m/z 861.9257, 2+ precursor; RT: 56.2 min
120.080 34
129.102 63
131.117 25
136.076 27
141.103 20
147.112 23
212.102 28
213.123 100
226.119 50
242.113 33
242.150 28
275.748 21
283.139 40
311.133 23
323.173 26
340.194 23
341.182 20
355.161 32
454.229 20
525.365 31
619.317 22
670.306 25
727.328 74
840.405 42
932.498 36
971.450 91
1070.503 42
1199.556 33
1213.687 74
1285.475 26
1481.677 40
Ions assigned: 147.112 y1; 670.306 y6; 727.328 y7; 840.405 y8; 971.450 y9; 1070.503 y10; 1199.556 y11; 1481.677 y14; 242.150 b2; 129.102 y1-H2O; 283.139 internal QGP; 355.161 internal PQE; 454.229 internal PQEV; 136.076 Imm-Y
Interpretation: LQGPQEVMIGYSDSAK [very high]
Modifications: none; Theoretical neutral mass: 1721.8294 Da; Precursor mass error: +4.3 ppm; Cleavages seen: 8 of 15

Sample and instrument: The peptides come from proteins digested with trypsin. Fragmentation by HCD; spectra measured on Q Exactive.